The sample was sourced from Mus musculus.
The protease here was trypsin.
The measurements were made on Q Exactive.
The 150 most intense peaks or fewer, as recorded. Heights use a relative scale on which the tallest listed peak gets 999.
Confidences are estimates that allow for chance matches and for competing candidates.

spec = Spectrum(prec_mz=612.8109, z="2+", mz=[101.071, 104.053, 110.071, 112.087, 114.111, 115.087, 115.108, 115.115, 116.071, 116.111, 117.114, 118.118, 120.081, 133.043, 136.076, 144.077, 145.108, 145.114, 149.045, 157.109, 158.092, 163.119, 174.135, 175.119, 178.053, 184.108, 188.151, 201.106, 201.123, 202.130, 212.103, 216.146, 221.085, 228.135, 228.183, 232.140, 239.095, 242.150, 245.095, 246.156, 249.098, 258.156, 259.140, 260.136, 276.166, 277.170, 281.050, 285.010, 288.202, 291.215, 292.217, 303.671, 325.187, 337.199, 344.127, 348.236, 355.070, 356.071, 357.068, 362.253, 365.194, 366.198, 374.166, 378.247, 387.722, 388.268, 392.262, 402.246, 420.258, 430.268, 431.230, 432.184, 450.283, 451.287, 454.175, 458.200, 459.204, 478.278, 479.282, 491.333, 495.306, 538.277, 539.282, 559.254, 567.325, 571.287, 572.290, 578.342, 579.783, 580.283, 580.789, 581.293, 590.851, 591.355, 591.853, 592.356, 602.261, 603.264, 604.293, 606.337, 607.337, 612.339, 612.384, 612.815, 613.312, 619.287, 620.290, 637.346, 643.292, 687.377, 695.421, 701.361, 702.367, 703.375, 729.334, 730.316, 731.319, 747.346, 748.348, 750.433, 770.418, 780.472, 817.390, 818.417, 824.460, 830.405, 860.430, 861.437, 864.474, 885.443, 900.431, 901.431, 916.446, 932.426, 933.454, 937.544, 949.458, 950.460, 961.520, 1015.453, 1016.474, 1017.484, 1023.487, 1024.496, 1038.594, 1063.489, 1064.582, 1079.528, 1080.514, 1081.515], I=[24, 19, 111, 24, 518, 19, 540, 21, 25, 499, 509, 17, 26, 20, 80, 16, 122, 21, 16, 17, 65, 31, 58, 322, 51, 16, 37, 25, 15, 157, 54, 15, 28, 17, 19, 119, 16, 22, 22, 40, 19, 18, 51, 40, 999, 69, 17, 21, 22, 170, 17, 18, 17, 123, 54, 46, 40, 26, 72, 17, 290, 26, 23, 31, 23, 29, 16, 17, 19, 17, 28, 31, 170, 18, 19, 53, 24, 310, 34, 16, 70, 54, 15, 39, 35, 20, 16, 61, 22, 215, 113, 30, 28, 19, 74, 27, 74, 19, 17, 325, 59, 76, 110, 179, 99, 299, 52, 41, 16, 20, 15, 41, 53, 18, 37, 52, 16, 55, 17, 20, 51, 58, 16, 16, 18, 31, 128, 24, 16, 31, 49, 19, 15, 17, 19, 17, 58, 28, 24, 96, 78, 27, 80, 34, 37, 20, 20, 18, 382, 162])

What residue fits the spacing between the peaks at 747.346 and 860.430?
A residue mass of 113.084, that of leucine or isoleucine (L/I), matches the observed gap of 113.084.

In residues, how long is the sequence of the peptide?
It has 9 residues.

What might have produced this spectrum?
(itraq4)-GYLQPMDTR (0.99)

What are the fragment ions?
y1 +R 175.12
y2 +T 276.17
y5 +PMD 619.29
y6 +Q 747.35
y7 +L 860.43
y8 +Y 1023.49
b1 +(itraq4)-G 202.13
b2 +Y 365.19
b3 +L 478.28
b4 +Q 606.34
b7 +PMD 949.46
y1-H2O 157.11
y1-NH3 158.09
y2-H2O 258.16
y2-NH3 259.14
y3-NH3 374.17
y5-NH3 602.26
y6-H2O 729.33
y6-NH3 730.32
b7-NH3 932.43
a1 174.14
a2 337.20
a3 450.28
a4 578.34
p-NH3^2 604.29
p^2 612.82
int LQ 242.15
int PMD 344.13
immonium Q 101.07
immonium M 104.05
immonium R-NH3 112.09
immonium Y 136.08
intact tag 145.11
reporter 114.11
reporter 115.11
reporter 115.12
reporter 116.11
reporter 117.11
reporter iso1 118.12
y2 iso1 277.17
b2 iso1 366.20
a3 iso1 451.29
b3 iso1 479.28
y5-NH3 iso1 603.26
b4 iso1 607.34
p^2 iso1 613.31
y5 iso1 620.29
y6-NH3 iso1 731.32
y6 iso1 748.35
y7 iso1 861.44
b7 iso1 950.46
y8 iso1 1024.50

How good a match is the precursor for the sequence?
The deviation from the calculated m/z of 612.8118 is -1.5 ppm.

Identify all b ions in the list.
b1, b2, b3, b4 and b7.